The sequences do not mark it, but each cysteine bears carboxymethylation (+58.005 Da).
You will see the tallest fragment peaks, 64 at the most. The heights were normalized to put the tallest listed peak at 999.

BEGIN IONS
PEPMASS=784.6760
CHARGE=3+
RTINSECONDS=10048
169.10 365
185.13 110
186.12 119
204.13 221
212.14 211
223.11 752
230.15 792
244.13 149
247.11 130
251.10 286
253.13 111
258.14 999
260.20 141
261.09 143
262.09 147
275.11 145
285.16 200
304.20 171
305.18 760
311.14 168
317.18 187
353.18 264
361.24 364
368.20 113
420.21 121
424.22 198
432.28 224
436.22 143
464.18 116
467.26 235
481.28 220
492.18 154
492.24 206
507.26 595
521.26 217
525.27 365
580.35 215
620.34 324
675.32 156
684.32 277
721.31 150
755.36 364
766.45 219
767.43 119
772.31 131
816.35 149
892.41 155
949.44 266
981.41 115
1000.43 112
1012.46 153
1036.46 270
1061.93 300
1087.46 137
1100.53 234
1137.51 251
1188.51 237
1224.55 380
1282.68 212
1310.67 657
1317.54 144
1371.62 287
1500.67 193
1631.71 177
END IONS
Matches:
1) TKSCSGVMEFSTSGHAYTDTGK (99%)
Elemental formula: C97H150N26O38S2
Monoisotopic mass: 2351.0046 Da
Mass error: +0.7 ppm
Share of listed intensity explained: 38%
Bond coverage: 16 of 21
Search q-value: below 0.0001
Residues whose order the peaks leave open: T1-K2, C4-V7, G21-K22
Matched peaks: y2-H2O 186.12, y2 204.13, b2-H2O 212.14, b2 230.15, internal-SGV 244.13, y3 305.18, b3 317.18, y4 420.21, internal-KSCS 464.18, y5 521.26, y6 684.32, b7 721.31, y7 755.36, y15++ 816.35, y8 892.41, y9 949.44, b9 981.41, y10 1036.46, y20++ 1061.93, y11 1137.51, y12 1224.55, y13 1371.62, y14 1500.67, y15 1631.71

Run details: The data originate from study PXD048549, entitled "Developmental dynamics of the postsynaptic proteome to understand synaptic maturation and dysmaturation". The study covers Callithrix jacchus and Mus musculus. Recorded for this sample: health: normal; time: adult; extract: postsynaptic density fraction. Digestion: trypsin. Acquisition details: instrument Q Exactive HF-X, fragmentation HCD.